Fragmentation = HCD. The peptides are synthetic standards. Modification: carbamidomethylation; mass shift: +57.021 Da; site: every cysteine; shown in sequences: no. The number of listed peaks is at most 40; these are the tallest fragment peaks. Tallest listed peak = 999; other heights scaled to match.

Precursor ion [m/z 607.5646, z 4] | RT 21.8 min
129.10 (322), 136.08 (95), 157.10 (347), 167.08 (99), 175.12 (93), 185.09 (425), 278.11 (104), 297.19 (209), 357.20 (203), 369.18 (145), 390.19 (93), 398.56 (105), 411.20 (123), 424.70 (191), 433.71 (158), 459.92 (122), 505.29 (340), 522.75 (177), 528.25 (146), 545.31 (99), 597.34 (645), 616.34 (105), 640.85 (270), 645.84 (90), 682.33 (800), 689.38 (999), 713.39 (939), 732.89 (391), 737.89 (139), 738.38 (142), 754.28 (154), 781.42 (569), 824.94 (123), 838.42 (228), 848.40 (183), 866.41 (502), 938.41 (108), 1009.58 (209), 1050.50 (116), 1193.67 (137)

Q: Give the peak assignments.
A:
y1: 175.12
y5: 545.31
y6: 616.34
y7: 713.39
y7 2+: 357.20
y10: 1009.58
y10 2+: 505.29
y12: 1193.67
y12 2+: 597.34
y12 3+: 398.56
y13 2+: 640.85
y14 2+: 689.38
y14 3+: 459.92
y15 2+: 732.89
y16 2+: 781.42
y17 2+: 824.94
b6: 528.25
b8: 682.33
b9 2+: 390.19
b10: 866.41
b10 2+: 433.71
b12: 1050.50
b10-H2O: 848.40
b10-H2O 2+: 424.70
a10: 838.42
int. PS-CO: 157.10
int. PS-H2O: 167.08
int. PS: 185.09
int. PAK: 297.19
int. PSPS: 369.18

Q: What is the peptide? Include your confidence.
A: AGGREGPGPSPSPSPSPAKPAGAELR - 0.99

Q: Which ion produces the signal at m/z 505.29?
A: Peak m/z 505.29 -> y10 2+: the last 10 residues (PAKPAGAELR), charge 2+.

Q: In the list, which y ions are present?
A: y1, y5, y6, y7, y10, y12, y13, y14, y15, y16 and y17.

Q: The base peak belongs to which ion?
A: The peak at m/z 689.38 is y14 2+: the last 14 residues (PSPSPAKPAGAELR), charge 2+.

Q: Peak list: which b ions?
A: b6, b8, b9, b10 and b12.